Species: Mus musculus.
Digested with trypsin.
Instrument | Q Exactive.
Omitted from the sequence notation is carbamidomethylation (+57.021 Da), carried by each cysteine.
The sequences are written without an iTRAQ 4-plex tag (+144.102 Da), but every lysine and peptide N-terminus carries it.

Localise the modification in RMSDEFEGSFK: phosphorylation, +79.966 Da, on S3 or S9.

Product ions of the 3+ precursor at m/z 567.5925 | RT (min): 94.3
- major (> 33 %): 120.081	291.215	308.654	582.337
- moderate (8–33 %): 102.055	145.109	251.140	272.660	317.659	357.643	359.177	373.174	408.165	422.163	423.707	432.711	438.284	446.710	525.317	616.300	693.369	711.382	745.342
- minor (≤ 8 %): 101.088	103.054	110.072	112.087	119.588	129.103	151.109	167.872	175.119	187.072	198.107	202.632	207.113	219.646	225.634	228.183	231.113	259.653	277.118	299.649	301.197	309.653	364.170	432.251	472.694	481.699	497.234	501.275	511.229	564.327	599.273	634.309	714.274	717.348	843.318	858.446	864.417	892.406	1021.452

Site: S3. Peptide: RMS[+79.9663]DEFEGSFK. Looking at b4^2+ at 357.643, y3 at 525.317 and y4 at 582.337, the match is with S3, not with S9.

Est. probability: 0.99
Marked peaks: y1 +K 291.215, y2 +F 438.284, y2^2+ 219.646, y3 +S 525.317, y4 +G 582.337, y5 +E 711.382, y6 +F 858.446, b1^2+ +R 151.109, b2 +M 432.251, b4 +S[+79.9663]D 714.274, b4^2+ 357.643, b5 +E 843.318, b5^2+ 422.163, y4-18 564.327, y5-18 693.369, b3-98 501.275, b3-98^2+ 251.140, b4-98 616.300, b4-98^2+ 308.654, b5-98 745.342, b5-98^2+ 373.174, b6-98 892.406, b6-98^2+ 446.710, b7-98 1021.452, b7-98^2+ 511.229, internal EG 187.072, internal EF 277.118, Imm-E 102.055, Imm-R-17 112.087, Imm-F 120.081, cleaved tag 145.109